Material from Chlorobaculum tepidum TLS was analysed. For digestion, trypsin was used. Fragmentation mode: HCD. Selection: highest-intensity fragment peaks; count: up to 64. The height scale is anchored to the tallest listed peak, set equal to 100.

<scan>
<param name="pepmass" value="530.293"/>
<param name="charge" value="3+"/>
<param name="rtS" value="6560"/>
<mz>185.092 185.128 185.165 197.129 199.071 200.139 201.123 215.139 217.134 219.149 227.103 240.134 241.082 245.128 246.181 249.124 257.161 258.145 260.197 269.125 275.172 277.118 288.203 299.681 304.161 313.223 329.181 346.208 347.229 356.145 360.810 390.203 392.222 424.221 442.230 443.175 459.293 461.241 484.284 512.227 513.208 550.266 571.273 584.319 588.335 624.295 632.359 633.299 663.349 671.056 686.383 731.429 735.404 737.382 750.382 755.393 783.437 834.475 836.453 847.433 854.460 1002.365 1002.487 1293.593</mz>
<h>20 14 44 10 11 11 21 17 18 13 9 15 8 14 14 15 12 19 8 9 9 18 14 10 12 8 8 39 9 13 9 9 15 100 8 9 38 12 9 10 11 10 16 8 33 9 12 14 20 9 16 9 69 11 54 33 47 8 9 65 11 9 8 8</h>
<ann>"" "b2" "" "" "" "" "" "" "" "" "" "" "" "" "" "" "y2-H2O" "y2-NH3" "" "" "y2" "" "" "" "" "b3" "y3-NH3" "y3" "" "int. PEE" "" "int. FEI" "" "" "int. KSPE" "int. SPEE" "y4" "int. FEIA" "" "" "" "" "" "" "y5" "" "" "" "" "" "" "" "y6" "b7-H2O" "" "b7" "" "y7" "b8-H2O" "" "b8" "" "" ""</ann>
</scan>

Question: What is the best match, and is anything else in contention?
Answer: LAKSPEEVFEIAQK
Confidence: near certain
Alternatives: none found

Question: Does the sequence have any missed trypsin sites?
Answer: 1; cleavage was missed after K3.

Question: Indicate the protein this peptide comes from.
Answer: Succinate--CoA ligase [ADP-forming] subunit beta (sucC, Q8KFE7), residues 66 to 79.

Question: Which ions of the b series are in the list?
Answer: b2, b3, b7 and b8.